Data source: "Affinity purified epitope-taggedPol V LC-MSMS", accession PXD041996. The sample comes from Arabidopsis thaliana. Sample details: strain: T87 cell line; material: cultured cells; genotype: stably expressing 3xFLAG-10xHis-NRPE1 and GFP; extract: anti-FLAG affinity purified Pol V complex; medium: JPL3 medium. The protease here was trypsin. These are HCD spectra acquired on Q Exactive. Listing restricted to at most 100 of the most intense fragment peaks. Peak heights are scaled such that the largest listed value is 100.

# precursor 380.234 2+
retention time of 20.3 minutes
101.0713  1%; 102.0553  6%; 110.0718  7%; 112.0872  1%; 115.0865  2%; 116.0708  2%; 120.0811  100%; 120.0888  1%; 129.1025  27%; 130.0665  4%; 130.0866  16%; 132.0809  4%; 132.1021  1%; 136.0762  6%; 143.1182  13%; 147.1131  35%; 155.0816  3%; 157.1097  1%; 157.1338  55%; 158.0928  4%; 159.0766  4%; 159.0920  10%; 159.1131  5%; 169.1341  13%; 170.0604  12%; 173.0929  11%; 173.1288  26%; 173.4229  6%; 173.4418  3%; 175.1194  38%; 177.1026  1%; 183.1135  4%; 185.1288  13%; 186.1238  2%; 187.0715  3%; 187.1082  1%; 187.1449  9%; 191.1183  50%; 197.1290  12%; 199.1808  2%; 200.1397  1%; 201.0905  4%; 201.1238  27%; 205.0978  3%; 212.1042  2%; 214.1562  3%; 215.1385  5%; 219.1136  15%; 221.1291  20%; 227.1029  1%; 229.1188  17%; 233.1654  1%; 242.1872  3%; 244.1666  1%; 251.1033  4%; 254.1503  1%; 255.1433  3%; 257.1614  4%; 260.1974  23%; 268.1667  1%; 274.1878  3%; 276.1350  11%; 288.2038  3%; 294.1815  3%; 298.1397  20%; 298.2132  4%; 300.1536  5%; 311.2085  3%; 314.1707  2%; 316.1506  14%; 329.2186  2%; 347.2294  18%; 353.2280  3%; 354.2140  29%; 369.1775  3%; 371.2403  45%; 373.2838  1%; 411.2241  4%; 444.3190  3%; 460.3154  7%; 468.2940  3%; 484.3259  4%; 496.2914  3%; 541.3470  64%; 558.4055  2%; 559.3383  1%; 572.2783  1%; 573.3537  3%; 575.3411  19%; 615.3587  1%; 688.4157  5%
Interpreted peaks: 157.1338 (a2), 147.1131 (y1), 129.1025 (y1-18), 260.1974 (y2), 298.1397 (internal DIS-18), 575.3411 (y5), 347.2294 (y3), 130.0866 (y1-17), 316.1506 (internal DIS), 185.1288 (b2), 460.3154 (y4), 300.1536 (b3), 242.1872 (y2-18), 329.2186 (y3-18)
Proposed sequence: ALDISLK
Estimated confidence: highly likely
Close rivals: none close
Modifications: none; Matched intensity: 27%